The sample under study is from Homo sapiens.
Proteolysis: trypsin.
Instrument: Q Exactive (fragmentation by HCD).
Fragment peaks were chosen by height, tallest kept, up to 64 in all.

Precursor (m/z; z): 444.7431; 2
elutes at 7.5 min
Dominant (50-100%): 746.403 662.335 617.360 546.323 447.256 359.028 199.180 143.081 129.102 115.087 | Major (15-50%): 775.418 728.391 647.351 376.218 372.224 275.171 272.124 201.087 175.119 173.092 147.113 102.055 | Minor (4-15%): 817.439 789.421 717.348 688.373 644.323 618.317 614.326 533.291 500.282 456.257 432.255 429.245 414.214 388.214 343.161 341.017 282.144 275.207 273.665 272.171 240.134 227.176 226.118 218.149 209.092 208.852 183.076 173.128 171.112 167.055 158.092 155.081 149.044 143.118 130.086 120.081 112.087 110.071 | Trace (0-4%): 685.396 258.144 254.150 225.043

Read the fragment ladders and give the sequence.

The 2+ precursor at m/z 444.7431 corresponds to a neutral mass of 887.472 Da.

Here is the y series, read from the C-terminus and starting from water plus a proton (19.018):
y1 147.113: +128.095 = K
y2 218.149: +71.036 = A
y3 275.171: +57.022 = G
y4 376.218: +101.047 = T
y5 447.256: +71.038 = A
y6 546.323: +99.067 = V
y7 617.360: +71.037 = A
y8 746.403: +129.043 = E
y9 817.439: +71.036 = A
The whole peptide (MH+) lies 71.04 above the last y ion, matching A

Stepping through the b ions from the N-terminus, beginning from a proton (1.007):
b2 143.081: +142.074 = a gap consistent with A + A
b3 272.124: +129.043 = E
b4 343.161: +71.037 = A

It matches AAEAVATGAK, which is 887.471 Da by calculation.

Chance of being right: 99%
Peaks accounted for:
- y1, 147.113
- y2, 218.149
- y3, 275.171
- y4, 376.218
- y5, 447.256
- y6, 546.323
- y6^2, 273.665
- y7, 617.360
- y8, 746.403
- y9, 817.439
- b2, 143.081
- b3, 272.124
- b4, 343.161
- y1-H2O, 129.102
- y1-NH3, 130.086
- y3-NH3, 258.144
- y5-H2O, 429.245
- y8-H2O, 728.391
- a2, 115.087
- internal AV-CO, 143.118
- internal AT-H2O, 155.081
- internal AV, 171.112
- internal AT, 173.092
- internal AE-H2O, 183.076
- internal AE, 201.087
- imm(E), 102.055